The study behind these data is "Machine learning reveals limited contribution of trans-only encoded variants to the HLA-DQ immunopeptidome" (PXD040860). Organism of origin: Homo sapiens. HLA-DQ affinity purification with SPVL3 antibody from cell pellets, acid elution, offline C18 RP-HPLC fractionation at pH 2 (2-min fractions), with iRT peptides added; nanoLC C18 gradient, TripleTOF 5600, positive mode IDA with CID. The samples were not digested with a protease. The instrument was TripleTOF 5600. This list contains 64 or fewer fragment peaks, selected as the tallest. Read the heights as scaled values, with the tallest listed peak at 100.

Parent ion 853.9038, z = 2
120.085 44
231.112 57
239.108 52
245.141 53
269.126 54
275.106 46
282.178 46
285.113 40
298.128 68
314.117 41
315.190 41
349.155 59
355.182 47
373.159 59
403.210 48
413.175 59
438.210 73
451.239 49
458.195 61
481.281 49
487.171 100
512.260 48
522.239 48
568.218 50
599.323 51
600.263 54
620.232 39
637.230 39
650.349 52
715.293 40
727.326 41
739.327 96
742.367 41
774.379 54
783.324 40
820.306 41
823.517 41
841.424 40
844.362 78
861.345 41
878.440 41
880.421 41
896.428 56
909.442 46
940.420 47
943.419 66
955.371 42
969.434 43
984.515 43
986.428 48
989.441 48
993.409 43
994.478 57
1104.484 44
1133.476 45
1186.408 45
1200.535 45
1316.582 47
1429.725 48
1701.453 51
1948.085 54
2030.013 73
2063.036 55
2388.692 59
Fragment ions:
600.263  b5
989.441  b8
1104.484  b9
1316.582  b11
1429.725  b12
373.159  y4-18
1200.535  b10-17
Possible identities:
* DQIQDQFNDLVISDG: probable, 90%
Mods: none; Formula: C72H111N19O29; Calculated monoisotopic mass: 1705.7795 Da; Backbone bonds with an ion: 5 of 14; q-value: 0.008; Order not fixed by the main ion series: D1-D5, Q6-N8, L10-V11, S13-G15